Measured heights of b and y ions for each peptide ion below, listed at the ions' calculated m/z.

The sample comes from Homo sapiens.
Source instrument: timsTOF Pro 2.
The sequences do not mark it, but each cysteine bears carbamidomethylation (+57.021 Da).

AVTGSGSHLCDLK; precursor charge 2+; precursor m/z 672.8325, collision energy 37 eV
(260.197, 999) (y2)
(375.224, 729) (y3)
(535.254, 721) (y4)
(648.339, 743) (y5)
(697.326, 661) (b8)
(810.410, 240) (b9)
(872.429, 676) (y7)
(929.451, 413) (y8)
(1016.483, 834) (y9)
(1073.504, 548) (y10)
(1174.552, 443) (y11)

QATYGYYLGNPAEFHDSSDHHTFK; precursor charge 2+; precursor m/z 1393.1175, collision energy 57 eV
(301.151, 401) (b3)
(532.288, 656) (y4)
(669.347, 598) (y5)
(684.299, 471) (b6)
(784.374, 993) (y6)
(958.438, 344) (y8)
(960.446, 999) (b8)
(1073.465, 235) (y9)
(1131.510, 216) (b10)
(1210.524, 185) (y10)
(1357.592, 318) (y11)
(1428.643, 280) (b13)
(1654.724, 159) (y14)

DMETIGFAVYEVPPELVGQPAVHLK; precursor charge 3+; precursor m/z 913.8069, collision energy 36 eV
(376.117, 699) (b3)
(397.256, 797) (y3)
(477.165, 519) (b4)
(567.361, 377) (y5)
(590.249, 333) (b5)
(647.271, 655) (b6)
(664.414, 235) (y6)
(692.901, 682) (y13²⁺)
(742.435, 999) (y14²⁺)
(794.339, 475) (b7)
(806.956, 590) (y15²⁺)
(849.494, 470) (y8)
(865.376, 470) (b8)
(888.488, 426) (y16²⁺)
(938.022, 431) (y17²⁺)
(948.562, 175) (y9)
(964.444, 486) (b9)
(973.541, 262) (y18²⁺)
(1047.075, 115) (y19²⁺)
(1075.586, 693) (y20²⁺)
(1127.508, 753) (b10)
(1132.128, 579) (y21²⁺)
(1182.652, 497) (y22²⁺)
(1190.689, 251) (y11)
(1247.173, 584) (y23²⁺)
(1256.550, 448) (b11)
(1287.742, 420) (y12)
(1384.795, 49) (y13)
(1483.863, 557) (y14)

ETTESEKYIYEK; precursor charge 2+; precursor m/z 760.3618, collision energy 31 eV
(231.098, 932) (b2)
(461.188, 999) (b4)
(548.220, 572) (b5)
(677.262, 539) (b6)
(715.366, 594) (y5)
(843.461, 772) (y6)
(1059.536, 921) (y8)
(1188.578, 660) (y9)

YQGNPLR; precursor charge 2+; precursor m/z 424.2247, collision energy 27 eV
(288.203, 589) (y2)
(292.129, 897) (b2)
(349.151, 768) (b3)
(385.256, 999) (y3)
(463.194, 960) (b4)
(499.299, 416) (y4)
(556.320, 897) (y5)
(560.246, 807) (b5)

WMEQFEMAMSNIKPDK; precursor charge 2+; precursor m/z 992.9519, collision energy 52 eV
(359.193, 999) (y3)
(447.170, 451) (b3)
(487.287, 644) (y4)
(575.228, 607) (b4)
(801.446, 896) (y7)
(851.339, 155) (b6)
(932.487, 385) (y8)
(1003.524, 377) (y9)
(1134.565, 474) (y10)
(1263.607, 659) (y11)
(1410.676, 207) (y12)

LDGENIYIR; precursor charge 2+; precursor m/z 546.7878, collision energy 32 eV
(286.140, 799) (b3)
(451.266, 558) (y3)
(564.350, 999) (y4)
(678.393, 977) (y5)
(807.436, 490) (y6)
(864.457, 789) (y7)
(979.484, 593) (y8)

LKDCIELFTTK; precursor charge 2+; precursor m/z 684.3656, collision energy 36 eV
(242.186, 790) (b2)
(349.208, 633) (y3)
(496.277, 979) (y4)
(609.361, 790) (y5)
(630.328, 653) (b5)
(738.403, 999) (y6)
(759.371, 522) (b6)
(851.487, 372) (y7)
(1011.518, 424) (y8)
(1126.545, 248) (y9)
(1221.618, 307) (b10)

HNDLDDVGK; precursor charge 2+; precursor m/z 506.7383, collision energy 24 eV
(204.134, 467) (y2)
(252.109, 542) (b2)
(303.203, 610) (y3)
(418.230, 576) (y4)
(480.220, 409) (b4)
(533.257, 443) (y5)
(595.247, 262) (b5)
(646.341, 402) (y6)
(710.274, 999) (b6)
(761.368, 348) (y7)
(809.342, 225) (b7)
(866.364, 430) (b8)
(875.411, 344) (y8)

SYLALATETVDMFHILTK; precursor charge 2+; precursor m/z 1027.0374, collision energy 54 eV
(251.103, 457) (b2)
(361.245, 257) (y3)
(364.187, 999) (b3)
(435.224, 213) (b4)
(474.329, 290) (y4)
(548.308, 244) (b5)
(611.388, 277) (y5)
(619.345, 302) (b6)
(720.393, 238) (b7)
(758.456, 196) (y6)
(889.496, 208) (y7)
(1004.523, 208) (y8)
(1103.592, 293) (y9)
(1204.639, 349) (y10)
(1295.619, 144) (b12)
(1333.682, 235) (y11)
(1434.730, 185) (y12)
(1505.767, 113) (y13)

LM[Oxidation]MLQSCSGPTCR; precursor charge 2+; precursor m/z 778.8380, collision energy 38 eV
(335.150, 241) (y2)
(392.167, 552) (b3)
(505.251, 805) (b4)
(533.250, 405) (y4)
(590.271, 964) (y5)
(633.310, 529) (b5)
(677.304, 141) (y6)
(924.366, 999) (y8)
(967.405, 464) (b8)
(1024.426, 452) (b9)
(1052.425, 987) (y9)
(1165.509, 53) (y10)
(1296.549, 805) (y11)

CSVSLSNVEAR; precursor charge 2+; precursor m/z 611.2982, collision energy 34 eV
(248.070, 121) (b2)
(347.138, 542) (b3)
(375.199, 130) (y3)
(434.170, 197) (b4)
(474.267, 322) (y4)
(588.310, 266) (y5)
(634.286, 157) (b6)
(675.342, 895) (y6)
(788.426, 230) (y7)
(847.398, 197) (b8)
(875.458, 999) (y8)
(974.527, 457) (y9)
(1061.559, 299) (y10)

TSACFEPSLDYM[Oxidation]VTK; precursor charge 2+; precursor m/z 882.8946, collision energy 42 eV
(420.155, 538) (b4)
(567.223, 592) (b5)
(657.328, 722) (y5)
(696.266, 753) (b6)
(772.355, 484) (y6)
(885.439, 361) (y7)
(972.471, 999) (y8)
(1069.523, 722) (y9)
(1198.566, 192) (y10)
(1345.634, 684) (y11)